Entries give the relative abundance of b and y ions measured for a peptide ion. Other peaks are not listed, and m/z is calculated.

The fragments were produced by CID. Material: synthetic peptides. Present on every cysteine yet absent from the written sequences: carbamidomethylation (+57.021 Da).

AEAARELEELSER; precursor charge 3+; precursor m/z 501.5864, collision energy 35
'175.119' '1' (y1)
'201.087' '11' (b2)
'252.642' '1' (y4++)
'272.124' '2' (b3)
'304.162' '3' (y2)
'371.198' '4' (b7++)
'381.685' '1' (y6++)
'391.194' '19' (y3)
'435.719' '12' (b8++)
'556.783' '14' (b10++)
'580.799' '2' (y9++)
'600.299' '4' (b11++)
'616.318' '9' (y10++)
'628.305' '1' (b6)
'633.320' '10' (y5)
'651.836' '100' (y11++)
'716.357' '2' (y12++)
'741.389' '3' (b7)
'762.363' '6' (y6)
'870.432' '3' (b8)
'999.474' '4' (b9)

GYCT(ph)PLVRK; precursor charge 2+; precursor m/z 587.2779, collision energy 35
'221.092' '10' (b2)
'303.214' '12' (y2)
'306.713' '2' (y5++)
'381.123' '7' (b3)
'402.282' '8' (y3)
'477.236' '16' (y7++)
'514.225' '4' (b8++)
'515.366' '14' (y4)
'558.767' '9' (y8++)
'562.137' '8' (b4)
'612.419' '100' (y5)
'659.190' '1' (b5)
'793.433' '8' (y6)
'871.342' '1' (b7)
'953.464' '5' (y7)
'1027.443' '9' (b8)

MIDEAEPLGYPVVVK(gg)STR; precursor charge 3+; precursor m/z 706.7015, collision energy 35
'245.132' '15' (b2)
'276.167' '3' (y2)
'352.706' '2' (y5++)
'360.159' '10' (b3)
'363.199' '11' (y3)
'402.240' '5' (y6++)
'489.201' '10' (b4)
'500.301' '62' (y8++)
'560.238' '17' (b5)
'581.833' '7' (y9++)
'605.337' '17' (y4)
'610.343' '10' (y10++)
'666.885' '4' (y11++)
'689.281' '34' (b6)
'715.412' '75' (y12++)
'779.933' '61' (y13++)
'786.334' '2' (b7)
'803.473' '18' (y6)
'815.452' '21' (y14++)
'878.453' '2' (b15++)
'879.973' '32' (y15++)
'899.418' '5' (b8)
'902.542' '7' (y7)
'937.486' '100' (y16++)
'956.439' '14' (b9)
'972.493' '1' (b17++)
'994.028' '19' (y17++)
'999.595' '65' (y8)
'1119.503' '21' (b10)
'1162.658' '3' (y9)
'1219.679' '6' (y10)
'1315.624' '3' (b12)
'1429.816' '3' (y12)

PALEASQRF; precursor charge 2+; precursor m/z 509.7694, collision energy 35
'166.086' '9' (y1)
'169.097' '33' (b2)
'282.181' '25' (b3)
'304.661' '2' (y5++)
'322.187' '7' (y2)
'369.182' '3' (y6++)
'411.224' '34' (b4)
'425.725' '5' (y7++)
'427.230' '100' (b8++)
'450.246' '12' (y3)
'461.243' '2' (y8++)
'482.261' '27' (b5)
'537.278' '51' (y4)
'569.293' '6' (b6)
'608.315' '82' (y5)
'697.352' '4' (b7)
'737.358' '68' (y6)
'850.442' '71' (y7)
'853.453' '5' (b8)
'921.479' '19' (y8)

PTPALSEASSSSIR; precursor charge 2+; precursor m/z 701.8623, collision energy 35
'367.198' '2' (b4)
'375.235' '3' (y3)
'462.267' '5' (y4)
'480.282' '5' (b5)
'518.767' '1' (y10++)
'549.299' '8' (y5)
'554.286' '2' (y11++)
'567.314' '4' (b6)
'602.812' '100' (y12++)
'636.331' '8' (y6)
'653.336' '4' (y13++)
'707.368' '8' (y7)
'767.393' '4' (b8)
'836.411' '9' (y8)
'854.425' '3' (b9)
'923.443' '17' (y9)
'941.457' '2' (b10)
'1028.490' '2' (b11)
'1036.527' '5' (y10)
'1107.564' '1' (y11)
'1115.521' '2' (b12)
'1204.617' '14' (y12)
'1228.606' '1' (b13)

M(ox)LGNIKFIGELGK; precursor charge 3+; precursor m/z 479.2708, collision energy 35
'204.134' '2' (y2)
'261.127' '10' (b2)
'308.687' '9' (y6++)
'317.218' '12' (y3)
'318.148' '7' (b3)
'337.189' '7' (b6++)
'382.221' '8' (y7++)
'410.723' '8' (b7++)
'432.191' '5' (b4)
'446.261' '5' (y4)
'467.265' '36' (b8++)
'495.776' '2' (b9++)
'503.282' '100' (y5)
'559.832' '5' (y10++)
'560.297' '4' (b10++)
'588.343' '35' (y11++)
'616.366' '26' (y6)
'616.839' '12' (b11++)
'644.885' '1' (y12++)
'645.350' '5' (b12++)
'673.370' '7' (b6)
'763.435' '12' (y7)
'820.439' '7' (b7)